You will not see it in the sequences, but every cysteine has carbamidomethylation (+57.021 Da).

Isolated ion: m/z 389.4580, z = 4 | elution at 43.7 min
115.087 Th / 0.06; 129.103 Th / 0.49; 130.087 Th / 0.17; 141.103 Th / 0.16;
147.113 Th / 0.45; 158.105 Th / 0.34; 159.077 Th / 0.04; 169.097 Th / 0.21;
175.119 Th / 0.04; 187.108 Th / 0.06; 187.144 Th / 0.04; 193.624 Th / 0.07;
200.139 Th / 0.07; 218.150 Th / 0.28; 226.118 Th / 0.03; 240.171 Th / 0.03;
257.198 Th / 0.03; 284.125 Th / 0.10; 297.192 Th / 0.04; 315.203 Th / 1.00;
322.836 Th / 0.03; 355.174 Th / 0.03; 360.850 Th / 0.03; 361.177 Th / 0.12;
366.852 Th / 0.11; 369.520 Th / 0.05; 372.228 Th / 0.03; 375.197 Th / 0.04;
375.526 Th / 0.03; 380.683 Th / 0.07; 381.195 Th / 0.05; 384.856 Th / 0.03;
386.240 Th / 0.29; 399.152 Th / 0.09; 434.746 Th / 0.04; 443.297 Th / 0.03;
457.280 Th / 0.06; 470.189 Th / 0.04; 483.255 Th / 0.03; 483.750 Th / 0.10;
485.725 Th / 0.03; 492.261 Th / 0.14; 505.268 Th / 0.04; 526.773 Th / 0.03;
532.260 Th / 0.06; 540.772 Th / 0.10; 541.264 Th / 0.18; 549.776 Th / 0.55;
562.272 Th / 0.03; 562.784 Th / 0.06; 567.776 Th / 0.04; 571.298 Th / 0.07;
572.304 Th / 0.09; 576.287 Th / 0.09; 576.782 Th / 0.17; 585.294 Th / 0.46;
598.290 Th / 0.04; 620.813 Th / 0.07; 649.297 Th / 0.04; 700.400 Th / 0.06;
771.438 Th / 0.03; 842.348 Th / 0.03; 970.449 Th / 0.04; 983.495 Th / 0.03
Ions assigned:
147.113 y1 +K
218.150 y2 +A
315.203 y3 +P
158.105 y3++
386.240 y4 +A
193.624 y4++
457.280 y5 +A
257.198 b2 +KK
129.103 b2++
372.228 b3 +D
572.304 b5 +EA
700.400 b6 +K
434.746 b8++ +PA
492.261 b9++ +D
549.776 b10++ +D
366.852 b10+++
585.294 b11++ +A
620.813 b12++ +A
130.087 y1-NH3
200.139 y2-H2O
297.192 y3-H2O
240.171 b2-NH3
483.255 b4-H2O
483.750 b9-NH3++
540.772 b10-H2O++
541.264 b10-NH3++
576.287 b11-H2O++
576.782 b11-NH3++
141.103 internal PA-CO
169.097 internal PA
284.125 internal PAD
399.152 internal PADD
470.189 internal PADDA
Interpretation: KKDEAKPADDAAPAK
Assignment confidence: firm, 99%
Precursor mass error: -1.3 ppm | Share of listed intensity explained: 82% | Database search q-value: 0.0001 | Source protein: Elongation factor 1-gamma 2 (TEF4, P36008) | Location: 235-249 | Protein's organism: Saccharomyces cerevisiae | Residues the ladder does not order: E4-A5, P7-A8

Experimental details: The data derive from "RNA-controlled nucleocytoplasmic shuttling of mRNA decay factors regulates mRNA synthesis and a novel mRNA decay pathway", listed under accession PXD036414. Organism of origin: Saccharomyces cerevisiae. Sample details: treatment: anti-FLAG pull-down (bait Xrn1-FLAG); extract: SDS-PAGE in-gel tryptic digest. Enzymatic digestion was performed using trypsin. Spectra were acquired by HCD fragmentation; the instrument was Q Exactive.